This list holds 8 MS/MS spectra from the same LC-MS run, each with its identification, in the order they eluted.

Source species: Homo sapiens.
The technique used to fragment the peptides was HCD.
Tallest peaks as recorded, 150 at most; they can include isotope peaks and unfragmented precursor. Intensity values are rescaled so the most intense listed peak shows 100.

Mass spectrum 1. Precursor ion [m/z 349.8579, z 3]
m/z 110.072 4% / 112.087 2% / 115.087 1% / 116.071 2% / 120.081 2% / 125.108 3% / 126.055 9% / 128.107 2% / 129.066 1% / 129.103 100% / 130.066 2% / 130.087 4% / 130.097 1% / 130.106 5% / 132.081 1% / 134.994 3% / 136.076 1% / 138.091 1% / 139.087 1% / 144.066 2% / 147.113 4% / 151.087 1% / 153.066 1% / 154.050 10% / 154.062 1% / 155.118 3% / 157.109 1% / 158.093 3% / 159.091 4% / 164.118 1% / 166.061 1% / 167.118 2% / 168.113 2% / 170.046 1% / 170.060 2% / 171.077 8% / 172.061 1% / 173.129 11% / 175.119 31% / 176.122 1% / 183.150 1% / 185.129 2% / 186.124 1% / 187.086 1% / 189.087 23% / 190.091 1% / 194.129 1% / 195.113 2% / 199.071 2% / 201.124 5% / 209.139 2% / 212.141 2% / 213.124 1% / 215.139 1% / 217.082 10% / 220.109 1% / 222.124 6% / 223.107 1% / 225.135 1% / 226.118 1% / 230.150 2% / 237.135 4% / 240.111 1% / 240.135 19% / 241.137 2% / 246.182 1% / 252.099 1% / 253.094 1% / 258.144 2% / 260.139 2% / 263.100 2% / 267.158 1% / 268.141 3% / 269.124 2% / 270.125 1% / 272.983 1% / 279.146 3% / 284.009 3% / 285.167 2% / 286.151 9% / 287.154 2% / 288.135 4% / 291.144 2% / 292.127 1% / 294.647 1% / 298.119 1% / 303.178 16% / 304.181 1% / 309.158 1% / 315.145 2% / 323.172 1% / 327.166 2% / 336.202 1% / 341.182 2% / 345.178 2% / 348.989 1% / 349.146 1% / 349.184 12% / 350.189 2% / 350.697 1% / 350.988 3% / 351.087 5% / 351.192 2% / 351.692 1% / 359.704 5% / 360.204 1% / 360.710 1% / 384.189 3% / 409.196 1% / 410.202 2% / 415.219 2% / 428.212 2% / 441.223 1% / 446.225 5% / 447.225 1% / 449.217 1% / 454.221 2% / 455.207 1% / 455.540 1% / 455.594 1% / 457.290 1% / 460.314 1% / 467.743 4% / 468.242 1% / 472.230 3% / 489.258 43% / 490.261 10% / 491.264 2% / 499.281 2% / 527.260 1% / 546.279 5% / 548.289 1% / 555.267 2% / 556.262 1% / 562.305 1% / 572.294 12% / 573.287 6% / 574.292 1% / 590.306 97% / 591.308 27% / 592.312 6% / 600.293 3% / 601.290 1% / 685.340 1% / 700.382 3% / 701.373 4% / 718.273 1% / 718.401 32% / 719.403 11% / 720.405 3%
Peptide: [+42.0106]-RMKTWQR 90%
Formula: C45H74N16O11S
Error: +7.1 ppm
Intensity explained: 46%
Bond coverage: 5 of 6
Interpreted peaks: [(175.119, "y_1"), (303.178, "y_2"), (489.258, "y_3"), (590.306, "y_4"), (718.401, "y_5"), (359.704, "y_5++"), (157.109, "y_1-H2O"), (158.093, "y_1-NH3"), (285.167, "y_2-H2O"), (286.151, "y_2-NH3"), (472.230, "y_3-NH3"), (572.294, "y_4-H2O"), (701.373, "y_5-NH3"), (212.141, "internal KT-H2O"), (230.150, "internal KT"), (260.139, "internal TW-CO"), (270.125, "internal TW-H2O"), (288.135, "internal TW"), (315.145, "internal WQ"), (112.087, "immonium R-NH3"), (159.091, "immonium W"), (176.122, "y_1 M+1"), (287.154, "y_2-NH3 M+1"), (304.181, "y_2 M+1"), (360.204, "y_5++ M+1"), (360.710, "y_5++ M+2"), (490.261, "y_3 M+1"), (491.264, "y_3 M+2"), (591.308, "y_4 M+1"), (592.312, "y_4 M+2"), (719.403, "y_5 M+1"), (720.405, "y_5 M+2")]

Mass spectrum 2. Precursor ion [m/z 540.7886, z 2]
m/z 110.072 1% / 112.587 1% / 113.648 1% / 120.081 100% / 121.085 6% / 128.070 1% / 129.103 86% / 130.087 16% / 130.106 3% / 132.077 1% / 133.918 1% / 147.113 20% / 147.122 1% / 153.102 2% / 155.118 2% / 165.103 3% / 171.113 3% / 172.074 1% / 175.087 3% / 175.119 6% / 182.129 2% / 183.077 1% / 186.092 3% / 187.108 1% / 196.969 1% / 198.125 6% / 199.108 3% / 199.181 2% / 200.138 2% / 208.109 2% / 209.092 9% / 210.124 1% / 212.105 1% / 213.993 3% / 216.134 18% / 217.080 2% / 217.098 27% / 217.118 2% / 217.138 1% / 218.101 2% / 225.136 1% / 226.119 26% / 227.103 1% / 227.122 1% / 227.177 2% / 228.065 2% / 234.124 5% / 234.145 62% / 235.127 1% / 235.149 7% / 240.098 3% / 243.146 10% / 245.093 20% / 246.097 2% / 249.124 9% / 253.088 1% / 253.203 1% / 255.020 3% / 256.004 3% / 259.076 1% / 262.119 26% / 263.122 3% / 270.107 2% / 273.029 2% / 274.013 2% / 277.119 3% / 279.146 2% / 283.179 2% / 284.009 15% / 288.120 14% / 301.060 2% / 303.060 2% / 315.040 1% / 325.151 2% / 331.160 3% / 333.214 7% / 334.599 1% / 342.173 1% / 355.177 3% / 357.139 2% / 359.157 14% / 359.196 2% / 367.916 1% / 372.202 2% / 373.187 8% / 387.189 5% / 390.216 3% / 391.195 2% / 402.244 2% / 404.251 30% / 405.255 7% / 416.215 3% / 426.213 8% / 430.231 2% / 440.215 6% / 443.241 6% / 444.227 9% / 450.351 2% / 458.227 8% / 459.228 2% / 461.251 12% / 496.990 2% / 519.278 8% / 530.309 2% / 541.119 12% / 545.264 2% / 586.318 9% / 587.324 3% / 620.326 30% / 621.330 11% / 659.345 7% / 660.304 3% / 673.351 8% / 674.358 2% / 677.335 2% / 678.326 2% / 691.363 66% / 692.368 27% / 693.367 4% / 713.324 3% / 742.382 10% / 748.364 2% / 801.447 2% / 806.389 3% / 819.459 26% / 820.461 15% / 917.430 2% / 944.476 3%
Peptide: FNKATDAVSK 99%
Formula: C47H77N13O16
Error: +1.4 ppm
Intensity explained: 72%
Bond coverage: 8 of 9
Interpreted peaks: [(147.113, "y_1"), (234.145, "y_2"), (333.214, "y_3"), (404.251, "y_4"), (519.278, "y_5"), (620.326, "y_6"), (691.363, "y_7"), (819.459, "y_8"), (262.119, "b_2"), (390.216, "b_3"), (461.251, "b_4"), (748.364, "b_7"), (129.103, "y_1-H2O"), (130.087, "y_1-NH3"), (216.134, "y_2-H2O"), (217.118, "y_2-NH3"), (673.351, "y_7-H2O"), (801.447, "y_8-H2O"), (245.093, "b_2-NH3"), (372.202, "b_3-H2O"), (373.187, "b_3-NH3"), (443.241, "b_4-H2O"), (444.227, "b_4-NH3"), (660.304, "b_6-NH3"), (917.430, "b_9-NH3"), (234.124, "a_2"), (171.113, "internal AV"), (187.108, "internal VS"), (200.138, "internal KA"), (217.080, "internal TD"), (243.146, "internal NK"), (270.107, "internal ATD-H2O"), (288.120, "internal ATD"), (359.157, "internal ATDA"), (387.189, "internal TDAV"), (416.215, "internal KATD"), (120.081, "immonium F"), (121.085, "immonium F M+1"), (130.106, "y_1-H2O M+1"), (235.127, "a_2 M+1"), (235.149, "y_2 M+1"), (246.097, "b_2-NH3 M+1"), (263.122, "b_2 M+1"), (405.255, "y_4 M+1"), (621.330, "y_6 M+1"), (674.358, "y_7-H2O M+1"), (692.368, "y_7 M+1"), (693.367, "y_7 M+2"), (820.461, "y_8 M+1")]

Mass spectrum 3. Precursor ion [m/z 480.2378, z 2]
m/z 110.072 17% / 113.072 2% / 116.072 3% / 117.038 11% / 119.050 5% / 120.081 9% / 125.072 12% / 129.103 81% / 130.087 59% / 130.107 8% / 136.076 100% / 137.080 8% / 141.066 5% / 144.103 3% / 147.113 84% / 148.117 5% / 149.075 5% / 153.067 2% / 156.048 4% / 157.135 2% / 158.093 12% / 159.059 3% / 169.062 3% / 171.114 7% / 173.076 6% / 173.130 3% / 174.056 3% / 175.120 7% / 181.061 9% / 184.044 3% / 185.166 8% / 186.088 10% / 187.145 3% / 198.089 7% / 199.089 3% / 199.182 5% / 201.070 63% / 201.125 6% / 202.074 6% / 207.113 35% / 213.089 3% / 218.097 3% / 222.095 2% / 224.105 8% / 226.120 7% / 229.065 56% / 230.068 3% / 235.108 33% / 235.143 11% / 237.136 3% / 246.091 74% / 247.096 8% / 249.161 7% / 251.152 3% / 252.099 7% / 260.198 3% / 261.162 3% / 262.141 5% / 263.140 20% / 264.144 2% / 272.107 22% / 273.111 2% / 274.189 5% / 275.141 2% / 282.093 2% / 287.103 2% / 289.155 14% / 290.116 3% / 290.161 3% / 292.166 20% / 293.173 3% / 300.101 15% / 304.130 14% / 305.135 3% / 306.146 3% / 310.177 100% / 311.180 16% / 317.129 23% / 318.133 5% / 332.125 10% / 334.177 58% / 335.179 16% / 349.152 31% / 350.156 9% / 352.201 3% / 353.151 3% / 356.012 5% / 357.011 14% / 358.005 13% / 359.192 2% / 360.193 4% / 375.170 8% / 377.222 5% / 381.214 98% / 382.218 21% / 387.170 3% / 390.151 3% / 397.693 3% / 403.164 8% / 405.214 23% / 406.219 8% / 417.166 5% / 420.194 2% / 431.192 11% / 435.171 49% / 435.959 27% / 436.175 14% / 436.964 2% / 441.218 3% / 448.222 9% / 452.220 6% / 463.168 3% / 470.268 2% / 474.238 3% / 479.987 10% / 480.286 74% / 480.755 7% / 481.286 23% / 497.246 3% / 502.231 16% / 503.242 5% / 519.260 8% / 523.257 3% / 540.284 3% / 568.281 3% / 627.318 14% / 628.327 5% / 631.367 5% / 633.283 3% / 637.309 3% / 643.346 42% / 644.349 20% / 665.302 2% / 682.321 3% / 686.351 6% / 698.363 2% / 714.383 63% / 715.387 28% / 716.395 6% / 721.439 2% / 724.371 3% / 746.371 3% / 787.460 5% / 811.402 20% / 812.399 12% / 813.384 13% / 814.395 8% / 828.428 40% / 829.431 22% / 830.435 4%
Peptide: MNAYVAYK 99%
Formula: C44H66N10O12S
Error: +2.9 ppm
Intensity explained: 63%
Bond coverage: 6 of 7
Interpreted peaks: [(147.113, "y_1"), (310.177, "y_2"), (381.214, "y_3"), (643.346, "y_5"), (714.383, "y_6"), (828.428, "y_7"), (246.091, "b_2"), (317.129, "b_3"), (129.103, "y_1-H2O"), (130.087, "y_1-NH3"), (292.166, "y_2-H2O"), (811.402, "y_7-NH3"), (229.065, "b_2-NH3"), (300.101, "b_3-NH3"), (463.168, "b_4-NH3"), (218.097, "a_2"), (158.093, "internal NA-CO"), (171.114, "internal VA"), (186.088, "internal NA"), (207.113, "internal AY-CO"), (235.108, "internal AY"), (235.143, "internal YV-CO"), (263.140, "internal YV"), (334.177, "internal AYV"), (349.152, "internal NAY"), (405.214, "internal AYVA"), (448.222, "internal NAYV"), (136.076, "immonium Y"), (130.107, "y_1-H2O M+1"), (137.080, "immonium Y M+1"), (148.117, "y_1 M+1"), (230.068, "b_2-NH3 M+1"), (247.096, "b_2 M+1"), (264.144, "internal YV M+1"), (293.173, "y_2-H2O M+1"), (311.180, "y_2 M+1"), (318.133, "b_3 M+1"), (335.179, "internal AYV M+1"), (350.156, "internal NAY M+1"), (382.218, "y_3 M+1"), (406.219, "internal AYVA M+1"), (644.349, "y_5 M+1"), (715.387, "y_6 M+1"), (716.395, "y_6 M+2"), (812.399, "y_7-NH3 M+1"), (829.431, "y_7 M+1"), (830.435, "y_7 M+2")]

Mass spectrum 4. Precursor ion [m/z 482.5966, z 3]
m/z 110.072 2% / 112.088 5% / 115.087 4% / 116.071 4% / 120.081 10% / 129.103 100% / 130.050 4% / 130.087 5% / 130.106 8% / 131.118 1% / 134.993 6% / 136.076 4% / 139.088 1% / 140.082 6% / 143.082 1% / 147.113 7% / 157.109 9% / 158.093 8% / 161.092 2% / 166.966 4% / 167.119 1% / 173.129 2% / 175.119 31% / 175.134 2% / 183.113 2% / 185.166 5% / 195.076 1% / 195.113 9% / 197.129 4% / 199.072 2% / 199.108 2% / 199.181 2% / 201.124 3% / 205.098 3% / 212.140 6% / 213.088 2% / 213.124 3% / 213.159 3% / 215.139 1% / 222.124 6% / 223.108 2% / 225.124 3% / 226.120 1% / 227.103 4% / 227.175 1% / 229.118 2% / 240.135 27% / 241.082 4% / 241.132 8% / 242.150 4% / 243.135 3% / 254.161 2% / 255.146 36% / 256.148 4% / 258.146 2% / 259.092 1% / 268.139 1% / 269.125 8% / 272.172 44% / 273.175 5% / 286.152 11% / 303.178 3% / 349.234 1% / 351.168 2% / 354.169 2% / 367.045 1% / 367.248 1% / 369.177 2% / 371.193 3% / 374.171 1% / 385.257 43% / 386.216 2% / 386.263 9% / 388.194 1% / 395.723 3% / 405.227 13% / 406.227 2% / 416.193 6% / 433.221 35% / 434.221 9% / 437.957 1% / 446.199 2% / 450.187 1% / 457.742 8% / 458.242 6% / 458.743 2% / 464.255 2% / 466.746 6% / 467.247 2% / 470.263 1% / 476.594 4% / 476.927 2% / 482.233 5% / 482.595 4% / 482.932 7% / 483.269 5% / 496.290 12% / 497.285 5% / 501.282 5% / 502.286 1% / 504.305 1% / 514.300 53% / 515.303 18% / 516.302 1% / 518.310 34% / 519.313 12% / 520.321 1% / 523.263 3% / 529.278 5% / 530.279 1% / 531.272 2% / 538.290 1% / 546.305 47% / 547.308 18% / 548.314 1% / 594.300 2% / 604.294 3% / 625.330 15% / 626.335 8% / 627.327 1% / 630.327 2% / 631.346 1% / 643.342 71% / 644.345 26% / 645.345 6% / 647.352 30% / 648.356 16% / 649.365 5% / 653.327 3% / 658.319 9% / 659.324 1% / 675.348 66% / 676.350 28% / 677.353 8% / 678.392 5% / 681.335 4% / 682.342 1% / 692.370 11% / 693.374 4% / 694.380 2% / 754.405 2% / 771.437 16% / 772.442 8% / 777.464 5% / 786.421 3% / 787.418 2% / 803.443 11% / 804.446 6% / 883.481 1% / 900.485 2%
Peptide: REFLEKEELPR 99%
Formula: C64H104N18O20
Error: +0.4 ppm
Intensity explained: 72%
Bond coverage: 9 of 10
Interpreted peaks: [(175.119, "y_1"), (272.172, "y_2"), (385.257, "y_3"), (514.300, "y_4"), (643.342, "y_5"), (771.437, "y_6"), (900.485, "y_7"), (286.152, "b_2"), (433.221, "b_3"), (546.305, "b_4"), (675.348, "b_5"), (803.443, "b_6"), (466.746, "b_7++"), (531.272, "b_8++"), (157.109, "y_1-H2O"), (158.093, "y_1-NH3"), (254.161, "y_2-H2O"), (255.146, "y_2-NH3"), (367.248, "y_3-H2O"), (496.290, "y_4-H2O"), (625.330, "y_5-H2O"), (754.405, "y_6-NH3"), (268.139, "b_2-H2O"), (269.125, "b_2-NH3"), (416.193, "b_3-NH3"), (529.278, "b_4-NH3"), (658.319, "b_5-NH3"), (786.421, "b_6-NH3"), (457.742, "b_7-H2O++"), (627.327, "b_10-H2O++"), (405.227, "a_3"), (518.310, "a_4"), (647.352, "a_5"), (476.594, "parent-H2O+++"), (482.595, "parent+++"), (215.139, "internal LE-CO"), (225.124, "internal LE-H2O"), (240.135, "internal EK-H2O"), (241.082, "internal EE-H2O"), (243.135, "internal LE"), (258.146, "internal EK"), (259.092, "internal EE"), (112.088, "immonium R-NH3"), (120.081, "immonium F"), (256.148, "y_2-NH3 M+1"), (273.175, "y_2 M+1"), (386.263, "y_3 M+1"), (406.227, "a_3 M+1"), (434.221, "b_3 M+1"), (458.242, "b_7-H2O++ M+1"), (458.743, "b_7-H2O++ M+2"), (467.247, "b_7++ M+1"), (476.927, "parent-H2O+++ M+1"), (515.303, "y_4 M+1"), (516.302, "y_4 M+2"), (519.313, "a_4 M+1"), (520.321, "a_4 M+2"), (530.279, "b_4-NH3 M+1"), (547.308, "b_4 M+1"), (548.314, "b_4 M+2"), (626.335, "y_5-H2O M+1"), (644.345, "y_5 M+1"), (645.345, "y_5 M+2"), (648.356, "a_5 M+1"), (649.365, "a_5 M+2"), (659.324, "b_5-NH3 M+1"), (676.350, "b_5 M+1"), (677.353, "b_5 M+2"), (772.442, "y_6 M+1"), (787.418, "b_6-NH3 M+1"), (804.446, "b_6 M+1")]

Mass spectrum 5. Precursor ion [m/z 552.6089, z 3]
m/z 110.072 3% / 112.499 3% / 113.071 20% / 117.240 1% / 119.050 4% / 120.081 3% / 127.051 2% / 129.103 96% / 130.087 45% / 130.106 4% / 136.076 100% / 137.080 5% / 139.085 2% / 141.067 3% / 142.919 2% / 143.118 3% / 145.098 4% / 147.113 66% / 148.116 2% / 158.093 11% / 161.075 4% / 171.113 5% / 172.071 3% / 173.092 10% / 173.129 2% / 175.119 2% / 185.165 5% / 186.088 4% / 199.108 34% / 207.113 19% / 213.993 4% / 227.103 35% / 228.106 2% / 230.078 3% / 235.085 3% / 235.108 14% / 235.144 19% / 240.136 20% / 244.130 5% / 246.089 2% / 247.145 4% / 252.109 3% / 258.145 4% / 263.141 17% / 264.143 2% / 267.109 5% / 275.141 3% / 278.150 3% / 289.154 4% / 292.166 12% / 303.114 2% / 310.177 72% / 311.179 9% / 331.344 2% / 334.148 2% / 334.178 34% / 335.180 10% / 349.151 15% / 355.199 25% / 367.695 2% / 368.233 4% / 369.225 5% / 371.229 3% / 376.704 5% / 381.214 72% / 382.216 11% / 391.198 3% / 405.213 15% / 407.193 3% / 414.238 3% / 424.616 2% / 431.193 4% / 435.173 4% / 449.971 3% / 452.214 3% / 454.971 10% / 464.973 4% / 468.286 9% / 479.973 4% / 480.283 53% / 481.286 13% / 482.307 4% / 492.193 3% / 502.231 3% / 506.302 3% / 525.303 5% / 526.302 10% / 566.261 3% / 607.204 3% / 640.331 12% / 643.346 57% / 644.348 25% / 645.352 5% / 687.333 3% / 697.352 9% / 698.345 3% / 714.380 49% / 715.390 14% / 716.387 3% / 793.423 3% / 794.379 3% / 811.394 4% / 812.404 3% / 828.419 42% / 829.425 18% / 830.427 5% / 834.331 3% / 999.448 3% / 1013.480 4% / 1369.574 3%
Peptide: PEKIGDGMNAYVAYK 99%
Formula: C74H114N18O23S
Error: +1.4 ppm
Intensity explained: 84%
Bond coverage: 13 of 14
Interpreted peaks: [(147.113, "y_1"), (310.177, "y_2"), (381.214, "y_3"), (480.283, "y_4"), (643.346, "y_5"), (714.380, "y_6"), (828.419, "y_7"), (566.261, "y_10++"), (227.103, "b_2"), (355.199, "b_3"), (468.286, "b_4"), (525.303, "b_5"), (640.331, "b_6"), (697.352, "b_7"), (1013.480, "b_10"), (129.103, "y_1-H2O"), (130.087, "y_1-NH3"), (292.166, "y_2-H2O"), (811.394, "y_7-NH3"), (199.108, "a_2"), (143.118, "internal IG-CO"), (158.093, "internal NA-CO"), (171.113, "internal IG"), (186.088, "internal NA"), (207.113, "internal AY-CO"), (230.078, "internal GDG"), (235.108, "internal AY"), (235.144, "internal YV-CO"), (240.136, "internal EK-H2O"), (246.089, "internal MN"), (258.145, "internal EK"), (263.141, "internal YV"), (303.114, "internal GMN"), (334.178, "internal AYV"), (349.151, "internal NAY"), (371.229, "internal EKI"), (405.213, "internal AYVA"), (414.238, "internal KIGD"), (136.076, "immonium Y"), (130.106, "y_1-H2O M+1"), (137.080, "immonium Y M+1"), (148.116, "y_1 M+1"), (228.106, "b_2 M+1"), (264.143, "internal YV M+1"), (311.179, "y_2 M+1"), (335.180, "internal AYV M+1"), (382.216, "y_3 M+1"), (481.286, "y_4 M+1"), (644.348, "y_5 M+1"), (645.352, "y_5 M+2"), (715.390, "y_6 M+1"), (716.387, "y_6 M+2"), (812.404, "y_7-NH3 M+1"), (829.425, "y_7 M+1"), (830.427, "y_7 M+2")]

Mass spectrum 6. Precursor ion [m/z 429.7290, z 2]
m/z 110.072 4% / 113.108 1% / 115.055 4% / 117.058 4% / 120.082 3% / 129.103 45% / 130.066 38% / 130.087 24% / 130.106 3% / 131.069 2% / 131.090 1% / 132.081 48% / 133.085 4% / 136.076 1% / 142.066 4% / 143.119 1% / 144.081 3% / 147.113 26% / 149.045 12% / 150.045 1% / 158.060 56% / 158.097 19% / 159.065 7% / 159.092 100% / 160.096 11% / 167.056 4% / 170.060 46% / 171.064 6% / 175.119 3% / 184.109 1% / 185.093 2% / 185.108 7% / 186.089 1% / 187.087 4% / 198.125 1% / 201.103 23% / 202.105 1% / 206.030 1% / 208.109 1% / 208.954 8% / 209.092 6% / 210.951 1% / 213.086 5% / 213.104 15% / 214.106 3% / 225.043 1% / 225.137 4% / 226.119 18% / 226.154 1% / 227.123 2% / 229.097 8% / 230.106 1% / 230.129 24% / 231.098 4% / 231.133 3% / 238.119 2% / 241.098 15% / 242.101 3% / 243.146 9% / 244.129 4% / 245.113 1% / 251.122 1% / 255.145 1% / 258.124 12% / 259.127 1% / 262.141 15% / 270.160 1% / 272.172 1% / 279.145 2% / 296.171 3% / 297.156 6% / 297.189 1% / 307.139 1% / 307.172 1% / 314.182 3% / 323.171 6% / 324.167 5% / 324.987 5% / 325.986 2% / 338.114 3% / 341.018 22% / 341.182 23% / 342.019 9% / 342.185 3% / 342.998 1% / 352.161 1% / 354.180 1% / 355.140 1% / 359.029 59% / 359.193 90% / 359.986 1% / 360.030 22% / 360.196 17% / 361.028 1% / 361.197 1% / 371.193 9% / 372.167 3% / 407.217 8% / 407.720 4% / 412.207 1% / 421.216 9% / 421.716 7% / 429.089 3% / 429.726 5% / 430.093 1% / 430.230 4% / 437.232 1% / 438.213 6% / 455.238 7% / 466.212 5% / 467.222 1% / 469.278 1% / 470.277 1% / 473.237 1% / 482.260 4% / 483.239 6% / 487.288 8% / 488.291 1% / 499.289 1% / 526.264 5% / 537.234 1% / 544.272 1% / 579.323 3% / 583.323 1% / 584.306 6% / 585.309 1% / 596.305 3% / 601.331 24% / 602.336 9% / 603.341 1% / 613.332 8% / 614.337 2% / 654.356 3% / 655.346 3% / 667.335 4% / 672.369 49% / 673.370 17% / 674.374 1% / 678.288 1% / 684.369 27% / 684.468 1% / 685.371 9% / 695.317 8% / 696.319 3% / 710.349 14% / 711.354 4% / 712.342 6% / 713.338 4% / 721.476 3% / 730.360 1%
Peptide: WANKPDK 99%
Formula: C39H59N11O11
Error: +4.5 ppm
Intensity explained: 46%
Bond coverage: 6 of 6
Interpreted peaks: [(147.113, "y_1"), (262.141, "y_2"), (359.193, "y_3"), (487.288, "y_4"), (601.331, "y_5"), (672.369, "y_6"), (258.124, "b_2"), (372.167, "b_3"), (712.342, "b_6"), (129.103, "y_1-H2O"), (130.087, "y_1-NH3"), (244.129, "y_2-H2O"), (245.113, "y_2-NH3"), (341.182, "y_3-H2O"), (469.278, "y_4-H2O"), (583.323, "y_5-H2O"), (584.306, "y_5-NH3"), (654.356, "y_6-H2O"), (655.346, "y_6-NH3"), (355.140, "b_3-NH3"), (483.239, "b_4-NH3"), (695.317, "b_6-NH3"), (230.129, "a_2"), (421.216, "parent-NH3++"), (429.726, "parent++"), (185.093, "internal PD-CO"), (186.089, "internal AN"), (213.086, "internal PD"), (226.154, "internal KP"), (243.146, "internal NK"), (314.182, "internal ANK"), (159.092, "immonium W"), (130.106, "y_1-H2O M+1"), (131.090, "y_1-NH3 M+1"), (160.096, "immonium W M+1"), (231.133, "a_2 M+1"), (259.127, "b_2 M+1"), (342.185, "y_3-H2O M+1"), (360.196, "y_3 M+1"), (361.197, "y_3 M+2"), (421.716, "parent-NH3++ M+1"), (430.230, "parent++ M+1"), (488.291, "y_4 M+1"), (585.309, "y_5-NH3 M+1"), (602.336, "y_5 M+1"), (603.341, "y_5 M+2"), (673.370, "y_6 M+1"), (674.374, "y_6 M+2"), (696.319, "b_6-NH3 M+1")]

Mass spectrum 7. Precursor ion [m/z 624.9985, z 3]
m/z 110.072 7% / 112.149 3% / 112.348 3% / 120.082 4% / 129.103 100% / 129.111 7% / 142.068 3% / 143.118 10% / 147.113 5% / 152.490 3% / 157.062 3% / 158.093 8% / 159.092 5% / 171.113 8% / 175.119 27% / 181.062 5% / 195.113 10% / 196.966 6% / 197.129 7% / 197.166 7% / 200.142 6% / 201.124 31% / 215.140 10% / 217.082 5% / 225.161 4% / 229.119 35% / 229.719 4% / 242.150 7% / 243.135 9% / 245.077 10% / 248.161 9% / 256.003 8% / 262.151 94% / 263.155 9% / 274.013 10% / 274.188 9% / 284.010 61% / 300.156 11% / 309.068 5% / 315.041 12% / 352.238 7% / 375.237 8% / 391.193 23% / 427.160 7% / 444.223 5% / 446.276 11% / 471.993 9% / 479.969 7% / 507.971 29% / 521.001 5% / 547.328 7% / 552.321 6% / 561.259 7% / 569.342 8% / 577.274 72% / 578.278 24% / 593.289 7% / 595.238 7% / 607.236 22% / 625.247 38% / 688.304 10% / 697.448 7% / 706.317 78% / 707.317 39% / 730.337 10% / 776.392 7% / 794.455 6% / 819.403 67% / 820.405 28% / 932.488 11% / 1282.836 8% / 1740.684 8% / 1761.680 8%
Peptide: KLQQAKDEILEWESR 99%
Formula: C82H133N23O27
Error: -0.2 ppm
Intensity explained: 49%
Bond coverage: 8 of 14
Interpreted peaks: [(175.119, "y_1"), (262.151, "y_2"), (391.193, "y_3"), (577.274, "y_4"), (706.317, "y_5"), (819.403, "y_6"), (932.488, "y_7"), (569.342, "b_5"), (158.093, "y_1-NH3"), (688.304, "y_5-H2O"), (225.161, "b_2-NH3"), (352.238, "b_3-H2O"), (552.321, "b_5-NH3"), (794.455, "b_7-H2O"), (200.142, "internal AK"), (215.140, "internal EI-CO"), (217.082, "internal ES"), (242.150, "internal LQ"), (243.135, "internal EI"), (245.077, "internal DE"), (159.092, "immonium W"), (263.155, "y_2 M+1"), (578.278, "y_4 M+1"), (707.317, "y_5 M+1"), (820.405, "y_6 M+1")]

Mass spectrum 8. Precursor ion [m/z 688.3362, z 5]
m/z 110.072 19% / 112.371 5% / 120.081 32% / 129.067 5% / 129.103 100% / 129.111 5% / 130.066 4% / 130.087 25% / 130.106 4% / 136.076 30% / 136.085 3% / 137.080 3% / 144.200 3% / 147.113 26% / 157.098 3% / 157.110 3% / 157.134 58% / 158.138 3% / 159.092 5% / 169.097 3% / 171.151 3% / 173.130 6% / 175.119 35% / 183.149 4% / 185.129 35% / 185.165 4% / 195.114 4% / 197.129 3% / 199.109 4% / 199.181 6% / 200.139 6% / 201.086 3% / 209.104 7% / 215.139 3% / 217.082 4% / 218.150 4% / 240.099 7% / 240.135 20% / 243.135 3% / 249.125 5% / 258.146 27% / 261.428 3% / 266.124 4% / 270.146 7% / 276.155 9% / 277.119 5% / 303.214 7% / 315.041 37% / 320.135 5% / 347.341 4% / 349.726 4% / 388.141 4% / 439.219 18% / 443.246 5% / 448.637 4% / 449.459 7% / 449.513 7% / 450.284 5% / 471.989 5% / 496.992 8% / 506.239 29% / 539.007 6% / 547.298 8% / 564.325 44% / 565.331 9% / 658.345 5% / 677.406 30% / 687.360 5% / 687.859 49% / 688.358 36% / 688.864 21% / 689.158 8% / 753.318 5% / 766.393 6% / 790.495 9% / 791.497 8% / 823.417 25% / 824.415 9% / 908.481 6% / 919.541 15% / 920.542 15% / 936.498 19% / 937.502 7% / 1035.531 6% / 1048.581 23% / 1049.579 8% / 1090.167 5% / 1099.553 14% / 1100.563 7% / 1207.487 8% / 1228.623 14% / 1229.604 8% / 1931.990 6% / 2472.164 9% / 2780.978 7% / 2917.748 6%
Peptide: AEAHQQEC[+57.0215]C[+57.0215]QKFEQLSESAKEELINFKR 90%
Formula: C145H229N43O50S2
Error: +8.9 ppm
Intensity explained: 23%
Bond coverage: 9 of 27
Interpreted peaks: [(175.119, "y_1"), (303.214, "y_2"), (450.284, "y_3"), (564.325, "y_4"), (677.406, "y_5"), (790.495, "y_6"), (919.541, "y_7"), (1048.581, "y_8"), (201.086, "b_2"), (157.110, "y_1-H2O"), (547.298, "y_4-NH3"), (110.072, "immonium H"), (120.081, "immonium F"), (565.331, "y_4 M+1"), (791.497, "y_6 M+1"), (920.542, "y_7 M+1"), (1049.579, "y_8 M+1")]
Probably mixed in: RFSDFLGLYEK (2+), giving y_1 147.113, y_2 276.155, y_3 439.219, b_4 506.239, b_6 766.393, b_7 823.417, b_8 936.498, b_9 1099.553